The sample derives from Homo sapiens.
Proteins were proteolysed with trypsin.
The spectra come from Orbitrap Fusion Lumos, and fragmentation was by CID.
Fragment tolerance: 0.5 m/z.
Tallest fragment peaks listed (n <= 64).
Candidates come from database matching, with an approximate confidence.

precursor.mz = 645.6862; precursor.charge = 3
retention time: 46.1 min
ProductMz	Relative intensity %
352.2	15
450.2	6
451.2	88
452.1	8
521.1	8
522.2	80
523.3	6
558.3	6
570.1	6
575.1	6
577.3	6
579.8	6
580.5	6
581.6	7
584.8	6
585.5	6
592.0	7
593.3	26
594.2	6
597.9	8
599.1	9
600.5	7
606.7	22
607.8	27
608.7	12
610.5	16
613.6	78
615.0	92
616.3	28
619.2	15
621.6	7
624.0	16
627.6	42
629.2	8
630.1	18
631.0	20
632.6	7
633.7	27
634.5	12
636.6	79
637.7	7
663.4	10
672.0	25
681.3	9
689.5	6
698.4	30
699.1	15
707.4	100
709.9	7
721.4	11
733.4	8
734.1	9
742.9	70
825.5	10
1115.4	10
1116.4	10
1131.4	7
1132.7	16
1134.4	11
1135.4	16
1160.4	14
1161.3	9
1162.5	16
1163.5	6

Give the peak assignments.
451.2 is y1 +K[TMTpro], 522.2 is y2 +A, 593.3 is y3 +A, 721.4 is y4 +Q, 619.2 is y9++, 825.5 is y13++, 698.4 is b7, 450.2 is b9++ +SN, 1115.4 is b11 +TD, 558.3 is b11++, 607.8 is b12++ +V, 672.0 is b13++ +Q, 707.4 is b14++ +A, 742.9 is b15++ +A, 610.5 is y9-H2O++, 681.3 is b7-NH3, 452.1 is y1 isotope, 523.3 is y2 isotope, 594.2 is y3 isotope

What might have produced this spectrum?
TIAQGNLSNTDVQAAK[TMTpro]
Confidence in the match: 0.99

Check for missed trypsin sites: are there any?
It has none.